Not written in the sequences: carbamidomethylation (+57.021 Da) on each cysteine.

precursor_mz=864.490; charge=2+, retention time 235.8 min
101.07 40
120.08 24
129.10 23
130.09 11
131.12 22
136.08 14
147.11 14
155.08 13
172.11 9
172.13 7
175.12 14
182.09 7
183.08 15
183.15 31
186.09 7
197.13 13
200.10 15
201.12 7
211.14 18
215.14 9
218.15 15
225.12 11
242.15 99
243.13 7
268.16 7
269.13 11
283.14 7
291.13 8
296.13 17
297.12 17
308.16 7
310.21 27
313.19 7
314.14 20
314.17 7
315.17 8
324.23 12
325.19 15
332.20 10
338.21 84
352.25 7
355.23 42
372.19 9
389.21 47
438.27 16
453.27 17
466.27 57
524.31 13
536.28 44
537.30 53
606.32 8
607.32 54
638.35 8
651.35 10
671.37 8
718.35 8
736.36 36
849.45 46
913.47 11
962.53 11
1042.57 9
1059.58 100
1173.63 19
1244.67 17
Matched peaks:
y10 1059.58
y6 607.32
y4 389.21
y8 849.45
y5 536.28
internal ILQ 355.23
immonium Q 101.07
y7 736.36
immonium F 120.08
y1-H2O 129.10
y11 1173.63
internal PLLE 453.27
internal NPLL 438.27
internal NPL 325.19
y2 218.15
y1 147.11
internal PLLEA 524.31
internal PLL 324.23
y9 962.53
y1-NH3 130.09
y3 332.20
y10-NH3 1042.57
y4-NH3 372.19
y3-NH3 315.17
y7-H2O 718.35
internal PLLEAF 671.37
y2-NH3 201.12
internal LEA 314.17
Likeliest peptide: IILQSNPLLEAFGNAK (85%); or IIQLSNPLLEAFGNAK (15%)
PTMs: none; Elemental formula: C79H130N20O23; Calculated mass: 1726.9618 Da

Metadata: The sample was obtained from Homo sapiens. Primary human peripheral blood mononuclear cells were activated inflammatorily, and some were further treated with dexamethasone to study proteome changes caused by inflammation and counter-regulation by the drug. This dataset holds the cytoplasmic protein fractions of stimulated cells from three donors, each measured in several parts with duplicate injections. Sample conditions: material: peripheral blood mononuclear cells; treatment: inflammatory stimulation; extract: cytoplasmic protein fraction; method: Q Exactive, shotgun LC-MS/MS. Fragmentation | HCD.